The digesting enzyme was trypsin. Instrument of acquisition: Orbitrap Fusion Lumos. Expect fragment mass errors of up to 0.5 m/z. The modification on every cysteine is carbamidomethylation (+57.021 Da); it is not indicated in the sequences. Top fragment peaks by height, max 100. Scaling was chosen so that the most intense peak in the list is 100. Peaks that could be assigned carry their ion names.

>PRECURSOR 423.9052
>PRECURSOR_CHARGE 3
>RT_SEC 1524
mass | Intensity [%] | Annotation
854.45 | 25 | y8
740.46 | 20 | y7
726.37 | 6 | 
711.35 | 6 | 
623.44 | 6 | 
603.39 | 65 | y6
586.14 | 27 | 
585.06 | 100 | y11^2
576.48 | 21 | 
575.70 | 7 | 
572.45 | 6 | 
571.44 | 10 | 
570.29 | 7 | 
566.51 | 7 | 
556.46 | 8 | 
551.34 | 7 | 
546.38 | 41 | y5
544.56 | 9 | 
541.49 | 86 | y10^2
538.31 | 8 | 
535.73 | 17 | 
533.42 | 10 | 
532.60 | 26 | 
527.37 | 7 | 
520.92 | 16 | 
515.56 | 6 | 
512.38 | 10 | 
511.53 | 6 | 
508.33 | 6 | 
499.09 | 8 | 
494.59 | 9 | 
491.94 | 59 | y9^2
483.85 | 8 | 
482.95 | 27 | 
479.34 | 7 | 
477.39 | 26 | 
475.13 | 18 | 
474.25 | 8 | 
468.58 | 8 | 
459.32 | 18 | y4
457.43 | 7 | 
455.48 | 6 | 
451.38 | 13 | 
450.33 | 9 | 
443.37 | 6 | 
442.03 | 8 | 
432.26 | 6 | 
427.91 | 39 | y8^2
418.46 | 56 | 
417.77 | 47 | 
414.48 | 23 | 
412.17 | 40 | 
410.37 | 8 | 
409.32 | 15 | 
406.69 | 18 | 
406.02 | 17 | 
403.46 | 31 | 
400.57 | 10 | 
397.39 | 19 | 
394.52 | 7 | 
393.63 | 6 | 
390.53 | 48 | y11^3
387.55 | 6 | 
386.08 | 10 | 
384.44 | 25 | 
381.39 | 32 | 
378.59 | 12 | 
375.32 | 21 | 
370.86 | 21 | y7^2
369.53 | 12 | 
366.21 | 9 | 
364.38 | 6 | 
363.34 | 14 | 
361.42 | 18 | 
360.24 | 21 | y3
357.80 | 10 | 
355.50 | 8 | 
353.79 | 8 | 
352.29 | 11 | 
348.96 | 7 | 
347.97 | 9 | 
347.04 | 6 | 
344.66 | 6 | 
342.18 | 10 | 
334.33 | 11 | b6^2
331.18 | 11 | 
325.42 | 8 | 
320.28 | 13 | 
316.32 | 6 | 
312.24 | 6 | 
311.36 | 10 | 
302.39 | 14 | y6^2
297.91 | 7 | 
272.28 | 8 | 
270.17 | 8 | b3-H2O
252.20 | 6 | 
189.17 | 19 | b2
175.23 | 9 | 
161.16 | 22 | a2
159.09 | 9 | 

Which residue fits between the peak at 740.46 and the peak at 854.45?
Observed difference: 113.99. Matching residue: asparagine (N). Residue mass: 114.04.

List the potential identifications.
TSVKNHGSVGRK - 0.99

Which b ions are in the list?
b2 and b6.

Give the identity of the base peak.
m/z 585.06, ion y11^2, the last 11 residues (SVKNHGSVGRK), charge 2+.